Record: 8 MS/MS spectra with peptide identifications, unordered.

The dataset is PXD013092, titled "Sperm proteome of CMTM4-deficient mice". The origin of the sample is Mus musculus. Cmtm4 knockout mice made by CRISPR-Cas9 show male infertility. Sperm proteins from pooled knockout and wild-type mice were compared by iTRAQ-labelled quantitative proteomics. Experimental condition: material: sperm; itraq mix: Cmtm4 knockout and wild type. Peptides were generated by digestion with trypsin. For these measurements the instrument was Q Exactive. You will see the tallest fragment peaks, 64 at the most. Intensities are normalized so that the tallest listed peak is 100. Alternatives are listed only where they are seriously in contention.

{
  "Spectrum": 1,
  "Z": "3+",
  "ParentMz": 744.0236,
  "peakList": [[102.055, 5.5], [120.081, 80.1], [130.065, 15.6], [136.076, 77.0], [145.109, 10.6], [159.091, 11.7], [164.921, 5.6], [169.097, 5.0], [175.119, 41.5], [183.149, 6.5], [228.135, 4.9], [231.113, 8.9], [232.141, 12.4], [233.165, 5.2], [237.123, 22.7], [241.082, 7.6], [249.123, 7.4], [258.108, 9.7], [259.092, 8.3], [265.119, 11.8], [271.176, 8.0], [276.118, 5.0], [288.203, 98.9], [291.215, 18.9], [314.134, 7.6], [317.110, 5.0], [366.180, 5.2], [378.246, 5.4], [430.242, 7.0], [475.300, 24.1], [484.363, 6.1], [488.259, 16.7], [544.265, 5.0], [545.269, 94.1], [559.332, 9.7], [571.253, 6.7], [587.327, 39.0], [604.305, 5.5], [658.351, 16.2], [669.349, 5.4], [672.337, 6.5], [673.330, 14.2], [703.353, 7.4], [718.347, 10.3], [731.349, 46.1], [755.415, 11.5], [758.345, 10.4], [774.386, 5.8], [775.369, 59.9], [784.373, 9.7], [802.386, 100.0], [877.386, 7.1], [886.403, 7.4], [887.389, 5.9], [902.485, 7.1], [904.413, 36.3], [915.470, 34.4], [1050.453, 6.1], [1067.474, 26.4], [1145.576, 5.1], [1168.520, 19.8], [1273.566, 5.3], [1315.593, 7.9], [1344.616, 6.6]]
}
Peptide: (itraq4)-SPTDWALFTYEGNSNDIR, very high, 99%
Chemical formula: C96[13C]3H144N25[15N]O33; Share of listed intensity explained: 76%; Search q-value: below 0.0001; Source protein: Drebrin-like protein (Dbnl, Q62418)
Peak identities:
mz,ion
102.06,imm(E)
120.08,imm(F)
136.08,imm(Y)
145.11,cleaved tag
159.09,imm(W)
175.12,y1
231.11,int. FT-18
232.14,b1
237.12,int. TY-28
249.12,int. FT
265.12,int. TY
271.18,y2-17
288.20,y2
314.13,int. PTD
317.11,int. SND
430.24,b3
545.27,b4
571.25,int. PTDWA
604.31,y5
703.35,a5
718.35,y6
731.35,b5
758.35,y7-17
774.39,a6
775.37,y7
784.37,b6-18
802.39,b6
886.40,y8-18
887.39,y8-17
904.41,y8
915.47,b7
1050.45,y9-17
1067.47,y9
1145.58,b9-18
1168.52,y10
1315.59,y11

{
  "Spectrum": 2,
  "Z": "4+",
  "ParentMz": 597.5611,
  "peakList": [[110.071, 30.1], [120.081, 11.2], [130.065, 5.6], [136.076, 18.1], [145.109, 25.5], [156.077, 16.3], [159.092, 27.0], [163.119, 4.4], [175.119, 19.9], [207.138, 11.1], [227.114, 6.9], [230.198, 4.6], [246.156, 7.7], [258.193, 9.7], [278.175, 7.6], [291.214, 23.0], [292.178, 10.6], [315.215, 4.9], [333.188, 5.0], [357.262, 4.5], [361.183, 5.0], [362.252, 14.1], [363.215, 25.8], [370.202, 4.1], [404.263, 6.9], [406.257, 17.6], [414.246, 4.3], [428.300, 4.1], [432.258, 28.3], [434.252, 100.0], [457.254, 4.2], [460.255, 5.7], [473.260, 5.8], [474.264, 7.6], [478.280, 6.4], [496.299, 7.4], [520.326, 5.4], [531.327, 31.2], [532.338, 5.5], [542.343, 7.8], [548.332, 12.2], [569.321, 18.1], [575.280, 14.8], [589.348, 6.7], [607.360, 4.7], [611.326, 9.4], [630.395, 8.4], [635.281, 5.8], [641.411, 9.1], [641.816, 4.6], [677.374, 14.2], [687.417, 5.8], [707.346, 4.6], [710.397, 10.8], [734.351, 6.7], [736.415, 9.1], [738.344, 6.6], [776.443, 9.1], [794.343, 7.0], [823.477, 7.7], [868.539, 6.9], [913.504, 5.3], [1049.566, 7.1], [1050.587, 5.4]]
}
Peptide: (itraq4)-TSVVVGTWNQEEHVEWAK(itraq4), very high, 99%
Chemical formula: C102[13C]6H163N27[15N]2O32; Share of listed intensity explained: 36%; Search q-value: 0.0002; Source protein: Endoplasmic reticulum lectin 1 (Erlec1, Q8VEH8)
Peak identities:
mz,ion
110.07,imm(H)
145.11,cleaved tag
159.09,imm(W)
246.16,b1
291.21,y1
333.19,b2
362.25,y2
404.26,a3
414.25,b3-18
432.26,b3
457.25,y6(2+)
531.33,b4
548.33,y3
630.40,b5
641.82,y9-17(2+)
677.37,y4
687.42,b6
707.35,y10(2+)
776.44,y5
913.50,y6

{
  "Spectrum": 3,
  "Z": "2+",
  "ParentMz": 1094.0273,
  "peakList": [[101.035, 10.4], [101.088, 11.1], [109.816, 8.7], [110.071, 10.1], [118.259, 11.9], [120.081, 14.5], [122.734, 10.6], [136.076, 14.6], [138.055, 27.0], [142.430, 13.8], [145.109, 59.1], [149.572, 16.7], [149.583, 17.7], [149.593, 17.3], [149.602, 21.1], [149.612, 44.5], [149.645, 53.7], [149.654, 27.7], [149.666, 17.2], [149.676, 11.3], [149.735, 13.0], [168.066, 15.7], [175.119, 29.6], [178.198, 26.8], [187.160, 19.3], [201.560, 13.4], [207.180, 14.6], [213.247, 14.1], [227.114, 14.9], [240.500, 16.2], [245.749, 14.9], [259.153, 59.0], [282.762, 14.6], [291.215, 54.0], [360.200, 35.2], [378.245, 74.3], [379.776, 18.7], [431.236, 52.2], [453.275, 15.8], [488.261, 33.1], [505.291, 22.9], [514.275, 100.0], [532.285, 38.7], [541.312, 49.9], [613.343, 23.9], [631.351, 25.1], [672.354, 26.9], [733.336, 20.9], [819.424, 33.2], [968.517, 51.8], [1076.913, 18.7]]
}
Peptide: (itraq4)-NTATVLDSDGSYFMYSK(itraq4), very high, 99%
Chemical formula: C91[13C]6H147N21[15N]2O32S; Share of listed intensity explained: 48%; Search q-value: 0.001
Peak identities:
mz,ion
120.08,imm(F)
136.08,imm(Y)
145.11,cleaved tag
259.15,b1
291.22,y1
360.20,b2
378.25,y2
431.24,b3
514.28,b4-18
532.29,b4
541.31,y3
613.34,b5-18
631.35,b5
672.35,y4
819.42,y5

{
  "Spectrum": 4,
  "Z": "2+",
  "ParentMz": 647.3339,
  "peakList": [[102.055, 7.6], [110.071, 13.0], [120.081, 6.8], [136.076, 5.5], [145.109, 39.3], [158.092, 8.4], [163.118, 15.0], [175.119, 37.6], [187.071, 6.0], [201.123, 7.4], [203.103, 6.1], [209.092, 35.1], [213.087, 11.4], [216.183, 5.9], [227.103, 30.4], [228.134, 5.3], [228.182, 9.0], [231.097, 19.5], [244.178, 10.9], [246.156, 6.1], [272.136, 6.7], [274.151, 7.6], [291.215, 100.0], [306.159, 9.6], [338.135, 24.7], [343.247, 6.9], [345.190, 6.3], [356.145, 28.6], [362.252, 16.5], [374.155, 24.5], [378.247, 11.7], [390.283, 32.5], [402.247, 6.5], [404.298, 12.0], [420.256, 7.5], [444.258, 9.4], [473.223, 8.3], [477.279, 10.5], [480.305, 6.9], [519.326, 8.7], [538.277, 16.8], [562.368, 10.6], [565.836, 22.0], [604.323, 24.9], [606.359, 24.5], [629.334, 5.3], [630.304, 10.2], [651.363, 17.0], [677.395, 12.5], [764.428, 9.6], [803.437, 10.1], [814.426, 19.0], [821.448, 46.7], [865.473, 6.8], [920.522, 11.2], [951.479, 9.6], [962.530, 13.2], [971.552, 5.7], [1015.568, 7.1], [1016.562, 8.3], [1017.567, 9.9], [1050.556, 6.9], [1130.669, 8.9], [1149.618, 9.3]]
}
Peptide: (ac)-TTEVGSASEVK(itraq4), very high, 99%
Chemical formula: C51[13C]3H92N13[15N]O22; Share of listed intensity explained: 41%; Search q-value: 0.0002; Source protein: Band 4.1-like protein 2 (Epb41l2, O70318)
Peak identities:
mz,ion
102.06,imm(E)
145.11,cleaved tag
227.10,b2-18
291.22,y1
356.15,b3-18
374.16,b3
390.28,y2
473.22,b4
519.33,y3
606.36,y4
677.40,y5
764.43,y6
803.44,y7-18
821.45,y7
920.52,y8

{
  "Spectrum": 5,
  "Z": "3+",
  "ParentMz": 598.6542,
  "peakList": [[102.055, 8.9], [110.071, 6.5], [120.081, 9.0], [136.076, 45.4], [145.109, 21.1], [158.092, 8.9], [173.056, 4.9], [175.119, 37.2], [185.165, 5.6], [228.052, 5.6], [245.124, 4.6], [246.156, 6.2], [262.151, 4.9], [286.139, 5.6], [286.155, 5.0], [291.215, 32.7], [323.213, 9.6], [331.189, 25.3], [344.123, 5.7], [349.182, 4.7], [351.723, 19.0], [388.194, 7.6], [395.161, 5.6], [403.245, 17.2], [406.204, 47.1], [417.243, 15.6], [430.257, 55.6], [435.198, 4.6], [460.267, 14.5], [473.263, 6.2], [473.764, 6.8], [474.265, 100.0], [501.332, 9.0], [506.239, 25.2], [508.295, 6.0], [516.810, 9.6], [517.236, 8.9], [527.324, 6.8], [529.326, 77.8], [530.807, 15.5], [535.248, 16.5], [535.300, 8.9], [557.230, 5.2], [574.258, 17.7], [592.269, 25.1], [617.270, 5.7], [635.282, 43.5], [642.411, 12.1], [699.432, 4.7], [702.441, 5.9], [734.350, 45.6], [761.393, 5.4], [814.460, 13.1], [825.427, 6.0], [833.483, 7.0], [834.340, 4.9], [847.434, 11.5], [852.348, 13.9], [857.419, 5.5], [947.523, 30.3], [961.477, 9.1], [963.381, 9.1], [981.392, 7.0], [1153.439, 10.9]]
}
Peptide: (itraq4)-VK(itraq4)EGMNIVEAMER, very high, 99%
Chemical formula: C70[13C]6H132N20[15N]2O23S2; Share of listed intensity explained: 41%; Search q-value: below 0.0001; Source protein: Peptidyl-prolyl cis-trans isomerase A (Ppia, P17742)
Peak identities:
mz,ion
102.06,imm(E)
145.11,cleaved tag
158.09,y1-17
175.12,y1
323.21,b3(2+)
351.72,b4(2+)
417.24,b5(2+)
435.20,y3
474.27,b6(2+)
506.24,y4
530.81,b7(2+)
617.27,y5-18
635.28,y5
702.44,b4
734.35,y6
833.48,b5
847.43,y7
947.52,b6
961.48,y8

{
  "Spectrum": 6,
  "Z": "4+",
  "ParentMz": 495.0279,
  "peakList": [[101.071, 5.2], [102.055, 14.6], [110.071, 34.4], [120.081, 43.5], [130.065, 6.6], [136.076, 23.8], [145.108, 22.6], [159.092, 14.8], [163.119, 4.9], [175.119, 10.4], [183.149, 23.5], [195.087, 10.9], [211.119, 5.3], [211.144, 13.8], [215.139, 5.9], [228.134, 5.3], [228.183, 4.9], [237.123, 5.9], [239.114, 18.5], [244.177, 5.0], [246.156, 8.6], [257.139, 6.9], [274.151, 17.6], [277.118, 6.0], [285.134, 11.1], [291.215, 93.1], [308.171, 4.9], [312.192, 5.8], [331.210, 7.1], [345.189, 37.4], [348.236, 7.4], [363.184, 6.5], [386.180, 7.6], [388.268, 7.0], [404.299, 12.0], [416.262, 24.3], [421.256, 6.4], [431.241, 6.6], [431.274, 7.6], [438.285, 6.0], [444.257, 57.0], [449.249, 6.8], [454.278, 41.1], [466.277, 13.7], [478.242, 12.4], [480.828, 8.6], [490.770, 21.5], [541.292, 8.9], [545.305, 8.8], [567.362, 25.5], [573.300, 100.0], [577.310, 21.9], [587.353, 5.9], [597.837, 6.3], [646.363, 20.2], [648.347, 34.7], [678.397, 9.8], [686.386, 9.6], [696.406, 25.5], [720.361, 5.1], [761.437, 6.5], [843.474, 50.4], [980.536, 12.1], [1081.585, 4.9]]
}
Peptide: (itraq4)-EAVELPLTHFELYK(itraq4), very high, 99%
Chemical formula: C88[13C]6H145N19[15N]2O25; Share of listed intensity explained: 77%; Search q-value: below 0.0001; Source protein: 26S proteasome regulatory subunit 6B (Psmc4, P54775)
Peak identities:
mz,ion
102.06,imm(E)
110.07,imm(H)
120.08,imm(F)
136.08,imm(Y)
145.11,cleaved tag
183.15,int. LP-28
211.12,int. TH-28
211.14,int. LP
215.14,int. LT
239.11,int. TH
246.16,a1
257.14,int. HF-28
274.15,b1
277.12,int. FE
285.13,int. HF
291.22,y1
312.19,int. PLT
345.19,b2
386.18,int. THF
416.26,a3
431.24,y9(3+)
444.26,b3
449.25,int. PLTH
454.28,y2
490.77,y6(2+)
541.29,y7(2+)
545.31,a4
567.36,y3
573.30,b4
597.84,y8(2+)
646.36,y9(2+)
678.40,y4-18
686.39,b5
696.41,y4
843.47,y5
980.54,y6
1081.59,y7

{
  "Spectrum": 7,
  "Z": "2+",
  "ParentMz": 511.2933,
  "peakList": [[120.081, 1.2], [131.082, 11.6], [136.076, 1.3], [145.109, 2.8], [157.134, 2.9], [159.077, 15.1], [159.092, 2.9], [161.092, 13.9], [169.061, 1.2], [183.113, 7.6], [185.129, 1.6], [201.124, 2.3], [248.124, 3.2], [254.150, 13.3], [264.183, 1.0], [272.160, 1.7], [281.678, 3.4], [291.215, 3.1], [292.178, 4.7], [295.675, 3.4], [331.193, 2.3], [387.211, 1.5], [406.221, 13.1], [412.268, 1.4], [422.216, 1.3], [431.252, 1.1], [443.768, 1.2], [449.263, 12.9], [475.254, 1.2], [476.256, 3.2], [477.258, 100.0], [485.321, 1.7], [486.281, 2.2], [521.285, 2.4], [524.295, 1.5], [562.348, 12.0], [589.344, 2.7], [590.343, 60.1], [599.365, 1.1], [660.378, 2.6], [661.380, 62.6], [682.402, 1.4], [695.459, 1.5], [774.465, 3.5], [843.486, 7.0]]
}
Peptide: (itraq4)-FNAIALSAA, very high, 99%
Chemical formula: C44[13C]3H76N11[15N]O13; Share of listed intensity explained: 89%; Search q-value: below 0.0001
Peak identities:
mz,ion
120.08,imm(F)
131.08,int. SA-28
145.11,cleaved tag
157.13,int. AI-28
159.08,int. SA
161.09,y2
183.11,int. LS-18
185.13,int. AI
201.12,int. LS
248.12,y3
254.15,int. ALS-18
264.18,a1
272.16,int. ALS
292.18,b1
406.22,b2
449.26,a3
477.26,b3
562.35,a4
590.34,b4
661.38,b5
774.47,b6
843.49,b7-18

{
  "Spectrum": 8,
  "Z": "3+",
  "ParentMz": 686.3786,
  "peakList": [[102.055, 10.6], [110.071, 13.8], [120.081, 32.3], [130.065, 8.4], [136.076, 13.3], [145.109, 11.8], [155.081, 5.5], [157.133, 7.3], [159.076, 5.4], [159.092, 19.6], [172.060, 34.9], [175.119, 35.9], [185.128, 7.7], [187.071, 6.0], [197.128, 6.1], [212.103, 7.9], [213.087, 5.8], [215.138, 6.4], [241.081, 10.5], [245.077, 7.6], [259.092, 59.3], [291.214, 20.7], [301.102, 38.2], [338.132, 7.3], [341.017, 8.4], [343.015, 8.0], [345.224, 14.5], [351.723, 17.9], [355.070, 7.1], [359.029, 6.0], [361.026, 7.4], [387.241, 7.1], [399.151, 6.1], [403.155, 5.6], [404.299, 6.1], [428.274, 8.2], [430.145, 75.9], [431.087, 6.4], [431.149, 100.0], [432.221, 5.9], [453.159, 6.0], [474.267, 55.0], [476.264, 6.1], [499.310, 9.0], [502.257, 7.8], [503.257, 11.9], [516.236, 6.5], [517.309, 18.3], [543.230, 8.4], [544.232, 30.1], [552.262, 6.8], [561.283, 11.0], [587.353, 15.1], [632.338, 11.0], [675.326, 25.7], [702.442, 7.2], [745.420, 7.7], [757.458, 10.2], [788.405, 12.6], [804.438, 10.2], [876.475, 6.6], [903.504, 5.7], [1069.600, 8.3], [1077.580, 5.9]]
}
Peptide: (itraq4)-GMIDNLLSPNLIDGALTR, high, 90%
Chemical formula: C86[13C]3H153N24[15N]O28S; Share of listed intensity explained: 15%; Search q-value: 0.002; Source protein: Glia-derived nexin (Serpine2, Q07235)
Peak identities:
mz,ion
145.11,cleaved tag
175.12,y1
517.31,y5
561.28,b4
632.34,y6
675.33,b5
745.42,y7
788.41,b6
1069.60,y10